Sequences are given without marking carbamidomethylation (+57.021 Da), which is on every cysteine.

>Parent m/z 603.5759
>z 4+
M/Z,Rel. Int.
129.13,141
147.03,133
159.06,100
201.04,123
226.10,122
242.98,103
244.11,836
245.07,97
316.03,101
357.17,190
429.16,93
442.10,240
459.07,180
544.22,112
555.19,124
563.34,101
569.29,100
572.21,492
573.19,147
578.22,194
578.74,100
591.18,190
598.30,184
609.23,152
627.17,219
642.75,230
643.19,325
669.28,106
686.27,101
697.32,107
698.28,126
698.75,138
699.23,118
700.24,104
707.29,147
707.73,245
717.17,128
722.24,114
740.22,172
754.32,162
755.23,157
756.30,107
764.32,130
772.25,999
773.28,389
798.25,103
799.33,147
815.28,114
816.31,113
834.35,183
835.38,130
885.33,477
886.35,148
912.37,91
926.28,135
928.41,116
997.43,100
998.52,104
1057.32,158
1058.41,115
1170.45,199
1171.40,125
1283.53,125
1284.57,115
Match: KSENIAEILEEGTYHVQILPK
Reliability: 99%
Mods: none
Calculated mass: 2410.2744 Da
Mass error: +0.0 ppm
Explained intensity: 54%
Bond coverage: 15 of 20
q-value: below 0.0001
From protein: Peptidase-like (Tery_1974, Q113U9)
Position in protein: 1075-1095
Observed mass: 2410.274 Da
Order not shown by the fragments: K1-N4, G12-T13, Q17-I18
Interpreted peaks: y(1) = 147.03 | y(2) = 244.11 | y(3) = 357.17 | y(5) = 598.30 | y(6) = 697.32 | y(7) = 834.35 | y(8) = 997.43 | y(10)++ = 578.22 | y(11)++ = 642.75 | y(12)++ = 707.29 | y(13)++ = 764.32 | b(4) = 459.07 | b(5) = 572.21 | b(6) = 643.19 | b(7) = 772.25 | b(8) = 885.33 | b(9) = 998.52 | b(4)-NH3 = 442.10 | a(5) = 544.22 | b(5)-NH3 or b(10)-H2O++ = 555.19 | b(5) isotope = 573.19 | b(7) isotope = 773.28 | b(8) isotope = 886.35

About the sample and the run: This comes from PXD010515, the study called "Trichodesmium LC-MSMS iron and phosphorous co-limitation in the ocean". Taxon: Trichodesmium erythraeum IMS101. The sample: strain: IMS101. The digesting enzyme was trypsin. Tandem mass spectra were obtained on Orbitrap Fusion. Expect fragment mass errors of up to 0.5 m/z.